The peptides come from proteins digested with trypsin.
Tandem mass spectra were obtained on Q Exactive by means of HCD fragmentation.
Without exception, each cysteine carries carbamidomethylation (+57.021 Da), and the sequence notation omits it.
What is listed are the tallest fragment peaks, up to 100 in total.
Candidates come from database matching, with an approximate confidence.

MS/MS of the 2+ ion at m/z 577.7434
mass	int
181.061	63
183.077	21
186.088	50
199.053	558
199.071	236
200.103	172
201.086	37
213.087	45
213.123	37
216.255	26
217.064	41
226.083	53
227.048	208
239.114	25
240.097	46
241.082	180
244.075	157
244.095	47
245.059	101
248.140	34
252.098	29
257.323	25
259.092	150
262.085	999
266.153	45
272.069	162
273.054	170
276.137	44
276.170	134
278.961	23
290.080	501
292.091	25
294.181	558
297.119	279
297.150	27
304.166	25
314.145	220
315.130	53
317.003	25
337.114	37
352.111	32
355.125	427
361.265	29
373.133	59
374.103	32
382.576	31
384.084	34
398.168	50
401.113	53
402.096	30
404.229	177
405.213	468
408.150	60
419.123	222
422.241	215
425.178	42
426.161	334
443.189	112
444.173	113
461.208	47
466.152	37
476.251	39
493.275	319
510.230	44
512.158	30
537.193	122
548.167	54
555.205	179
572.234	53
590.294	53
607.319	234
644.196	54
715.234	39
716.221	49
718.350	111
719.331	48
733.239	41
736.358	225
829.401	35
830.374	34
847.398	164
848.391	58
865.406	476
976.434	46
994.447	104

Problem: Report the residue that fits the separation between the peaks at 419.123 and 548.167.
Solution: For a gap of 129.044, the match is glutamate (E), with residue mass 129.043.

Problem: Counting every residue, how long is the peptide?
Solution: The peptide is 9 residues long.

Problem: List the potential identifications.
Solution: CEEENAQFK
Estimated probability: 99%

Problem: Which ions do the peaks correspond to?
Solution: 186.088: internal-NA, 200.103: internal-AQ, 241.082: internal-EE-H2O, 259.092: internal-EE, 262.085: a2, 272.069: b2-H2O, 276.170: y2-H2O, 290.080: b2, 294.181: y2, 297.119: internal-ENA-H2O, 304.166: y5 2+, 314.145: internal-NAQ, 315.130: internal-ENA, 355.125: internal-EEN-H2O, 373.133: internal-EEN, 401.113: b3-H2O, 404.229: y3-H2O, 405.213: y3-NH3, 419.123: b3, 422.241: y3, 443.189: internal-ENAQ, 444.173: internal-EENA, 476.251: y4-NH3, 493.275: y4, 548.167: b4, 590.294: y5-NH3, 607.319: y5, 644.196: b5-H2O, 715.234: b6-H2O, 716.221: b6-NH3, 718.350: y6-H2O, 719.331: y6-NH3, 733.239: b6, 736.358: y6, 847.398: y7-H2O, 848.391: y7-NH3, 865.406: y7, 976.434: y8-H2O, 994.447: y8

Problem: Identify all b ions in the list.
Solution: b2, b3, b4 and b6.